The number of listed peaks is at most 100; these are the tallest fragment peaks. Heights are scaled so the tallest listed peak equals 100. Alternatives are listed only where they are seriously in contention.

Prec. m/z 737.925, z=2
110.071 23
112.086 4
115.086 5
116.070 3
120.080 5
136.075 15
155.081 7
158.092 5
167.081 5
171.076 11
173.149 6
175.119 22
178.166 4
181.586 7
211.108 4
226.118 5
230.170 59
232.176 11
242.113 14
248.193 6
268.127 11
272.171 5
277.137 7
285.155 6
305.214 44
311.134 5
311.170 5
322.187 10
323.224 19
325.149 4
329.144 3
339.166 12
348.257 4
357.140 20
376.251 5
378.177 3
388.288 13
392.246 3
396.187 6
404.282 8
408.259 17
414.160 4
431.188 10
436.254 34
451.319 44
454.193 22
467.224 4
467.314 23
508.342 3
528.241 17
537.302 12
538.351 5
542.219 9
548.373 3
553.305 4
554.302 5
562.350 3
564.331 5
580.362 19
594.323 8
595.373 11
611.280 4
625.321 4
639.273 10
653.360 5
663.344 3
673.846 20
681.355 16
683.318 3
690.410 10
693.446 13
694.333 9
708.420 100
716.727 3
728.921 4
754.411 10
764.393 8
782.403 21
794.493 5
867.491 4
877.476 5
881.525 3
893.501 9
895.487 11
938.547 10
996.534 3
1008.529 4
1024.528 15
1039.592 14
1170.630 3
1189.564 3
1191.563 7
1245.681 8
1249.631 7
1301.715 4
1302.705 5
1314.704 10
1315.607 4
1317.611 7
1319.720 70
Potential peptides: {"[TMTpro]-MTGSTLEK[TMTpro]": 0.99}
Formula: C51[13C]14H113N11[15N]4O20S
Monoisotopic mass: 1473.8358 Da
Matched intensity: 29%
Protein: Collagen alpha-1(IX) chain (Col9a1, Q05722)
Protein's organism: Mus musculus
Neutral mass: 1473.835 Da
Assignments:
y1 451.319
y2 580.362
y3 693.446
y4 794.493
y5 881.525
y6 938.547
y7 1039.592
b1 436.254
b2 537.302
b3 594.323
b4 681.355
b5 782.403
b6 895.487
b7 1024.528
y2-18 562.350
b4-18 663.344
b5-18 764.393
b6-18 877.476
a1 408.259
a4 653.360
a5 754.411
a6 867.491
a7 996.534
p-18^2 728.921
cleaved tag 305.214

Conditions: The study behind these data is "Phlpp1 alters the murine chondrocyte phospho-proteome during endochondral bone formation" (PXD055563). Source species: Mus musculus. Conditions of this sample: material: chondrocytes; extract: total protein (unenriched); fraction: 09. Digest: trypsin. Mass spectrometer: Orbitrap Fusion Lumos.